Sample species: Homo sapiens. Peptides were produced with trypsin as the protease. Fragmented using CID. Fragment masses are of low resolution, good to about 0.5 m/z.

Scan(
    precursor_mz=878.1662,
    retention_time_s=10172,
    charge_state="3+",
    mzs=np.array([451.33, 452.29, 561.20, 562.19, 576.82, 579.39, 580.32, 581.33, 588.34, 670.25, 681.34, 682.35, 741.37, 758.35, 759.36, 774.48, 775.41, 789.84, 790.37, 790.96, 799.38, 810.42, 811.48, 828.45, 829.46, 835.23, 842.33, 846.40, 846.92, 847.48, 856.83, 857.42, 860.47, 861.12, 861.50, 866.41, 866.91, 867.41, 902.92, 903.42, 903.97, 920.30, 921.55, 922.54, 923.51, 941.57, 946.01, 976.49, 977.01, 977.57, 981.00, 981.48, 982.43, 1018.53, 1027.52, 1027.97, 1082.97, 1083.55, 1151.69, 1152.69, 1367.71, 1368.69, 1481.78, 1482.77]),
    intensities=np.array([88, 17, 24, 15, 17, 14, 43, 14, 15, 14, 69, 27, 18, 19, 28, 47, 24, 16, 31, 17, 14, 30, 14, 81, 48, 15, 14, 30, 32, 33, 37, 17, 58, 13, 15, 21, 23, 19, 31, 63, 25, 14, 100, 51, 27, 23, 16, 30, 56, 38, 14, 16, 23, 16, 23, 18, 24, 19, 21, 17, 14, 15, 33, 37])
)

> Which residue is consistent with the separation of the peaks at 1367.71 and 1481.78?
The spacing comes out at 114.07. That corresponds to asparagine (N), residue mass 114.04.

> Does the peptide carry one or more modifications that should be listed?
Yes. Present: a TMTpro tag on the N-terminus and a TMTpro tag on K18.

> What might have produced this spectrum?
(+304.21)-GLLSVFPADYNPLLFTEK(+304.21)
Confidence: very strong

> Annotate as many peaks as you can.
921.55 -> b6, 451.33 -> y1, 828.45 -> y4, 681.34 -> y3, 903.42 -> b14^2+, 977.01 -> b15^2+, 922.54 -> b6 iso1, 829.46 -> y4 iso1, 774.48 -> b5, 580.32 -> y2, 1482.77 -> b11 iso1, 856.83 -> y12^2+, 1481.78 -> b11, 846.92 -> b13^2+, 790.37 -> b12^2+, 682.35 -> y3 iso1, 775.41 -> b5 iso1, 1027.52 -> b16^2+, 941.57 -> y5, 1151.69 -> y7, 741.37 -> b11^2+, 452.29 -> y1 iso1, 1152.69 -> y7 iso1, 588.34 -> b3, 581.33 -> y2 iso1, 1367.71 -> b10